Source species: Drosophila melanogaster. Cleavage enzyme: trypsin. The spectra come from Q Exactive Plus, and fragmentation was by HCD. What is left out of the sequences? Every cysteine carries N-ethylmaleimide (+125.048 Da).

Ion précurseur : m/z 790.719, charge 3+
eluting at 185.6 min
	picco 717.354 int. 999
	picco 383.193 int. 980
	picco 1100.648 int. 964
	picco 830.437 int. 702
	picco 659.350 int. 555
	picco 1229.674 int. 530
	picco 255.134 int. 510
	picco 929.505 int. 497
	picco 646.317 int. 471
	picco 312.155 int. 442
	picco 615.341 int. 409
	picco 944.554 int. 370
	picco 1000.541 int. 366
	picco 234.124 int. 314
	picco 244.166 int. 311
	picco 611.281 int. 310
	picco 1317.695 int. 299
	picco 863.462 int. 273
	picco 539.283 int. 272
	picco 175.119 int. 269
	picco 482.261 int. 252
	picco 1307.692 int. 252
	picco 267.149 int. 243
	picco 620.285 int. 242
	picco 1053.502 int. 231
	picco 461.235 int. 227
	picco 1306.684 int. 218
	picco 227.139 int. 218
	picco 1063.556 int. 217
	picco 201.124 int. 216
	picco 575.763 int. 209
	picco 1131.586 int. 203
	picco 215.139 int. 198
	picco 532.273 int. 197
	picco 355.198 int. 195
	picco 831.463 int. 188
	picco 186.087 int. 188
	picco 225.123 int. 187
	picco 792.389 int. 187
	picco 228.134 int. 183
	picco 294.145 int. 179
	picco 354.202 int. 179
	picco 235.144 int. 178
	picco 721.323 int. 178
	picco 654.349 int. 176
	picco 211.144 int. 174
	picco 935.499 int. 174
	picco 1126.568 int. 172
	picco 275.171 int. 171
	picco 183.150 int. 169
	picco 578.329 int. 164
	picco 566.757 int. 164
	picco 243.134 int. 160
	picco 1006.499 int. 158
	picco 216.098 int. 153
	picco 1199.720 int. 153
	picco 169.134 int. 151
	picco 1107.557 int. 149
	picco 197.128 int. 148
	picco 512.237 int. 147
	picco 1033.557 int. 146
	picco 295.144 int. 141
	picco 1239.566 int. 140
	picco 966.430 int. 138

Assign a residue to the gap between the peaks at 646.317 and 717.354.
The separation is 71.037, consistent with alanine (A) at residue mass 71.037.

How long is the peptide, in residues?
23 residues in total.

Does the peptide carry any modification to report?
No reportable modification.

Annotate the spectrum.
275.171 (y3 +AGK), 461.235 (y5 +GE), 532.273 (y6 +A), 646.317 (y7 +N), 717.354 (y8 +A), 830.437 (y9 +L), 929.505 (y10 +V), 1000.541 (y11 +A), 1131.586 (y12 +M), 186.087 (b2 +GQ), 966.430 (b8), 1239.566 (b11 +TTA), 620.285 (b11^2), 721.323 (b13^2 +MA), 575.763 (b10-18^2), 611.281 (b11-18^2)

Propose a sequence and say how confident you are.
GQFKEDNFTTAMAVLANAGEAGK
Match probability: 99%
Not ruled out: none